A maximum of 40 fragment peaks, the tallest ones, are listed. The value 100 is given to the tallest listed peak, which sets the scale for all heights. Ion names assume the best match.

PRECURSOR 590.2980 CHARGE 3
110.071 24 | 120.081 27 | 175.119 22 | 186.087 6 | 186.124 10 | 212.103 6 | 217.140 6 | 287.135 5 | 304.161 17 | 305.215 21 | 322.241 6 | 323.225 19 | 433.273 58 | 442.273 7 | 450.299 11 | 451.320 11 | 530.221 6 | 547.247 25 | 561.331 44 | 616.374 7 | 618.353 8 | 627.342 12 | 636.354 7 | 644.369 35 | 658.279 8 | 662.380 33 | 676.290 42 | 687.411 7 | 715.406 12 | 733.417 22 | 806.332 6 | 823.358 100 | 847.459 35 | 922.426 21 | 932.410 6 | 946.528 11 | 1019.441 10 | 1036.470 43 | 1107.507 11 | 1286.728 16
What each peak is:
y1 +R 175.119
y2 +E 304.161
y4 +NE 547.247
y5 +E 676.290
y6 +F 823.358
y7 +V 922.426
y8 +N 1036.470
y9 +A 1107.507
b1 +(+304.21)-Q 433.273
b2 +Q 561.331
b3 +T 662.380
b4 +A 733.417
b5 +N 847.459
b6 +V 946.528
y2-NH3 287.135
y4-NH3 530.221
y5-H2O 658.279
y6-NH3 806.332
y8-NH3 1019.441
b3-H2O 644.369
b4-H2O 715.406
int(AN) 186.087
imm(F) 120.081
cleaved tag 305.215
Sequence: (+304.21)-QQTANVFENEER (99%)
Modifications: a TMTpro tag on the N-terminus; Formula: C68[13C]7H118N20[15N]2O27; Share of listed intensity explained: 79%; Cleavages seen: 10 of 11; Observed mass: 1767.872 Da; Termini: one end was not made by the enzyme; Order not shown by the fragments: N9-E10

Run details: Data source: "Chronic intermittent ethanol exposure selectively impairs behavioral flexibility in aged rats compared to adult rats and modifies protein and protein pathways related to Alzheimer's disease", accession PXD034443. Derived from Rattus norvegicus. Experimental condition: material: hippocampus; time: aged (70 weeks old at start); tmt mix: ethanol gavage and water gavage rats; fraction: 12. Protein cleavage by trypsin. MS/MS acquired on Q Exactive HF.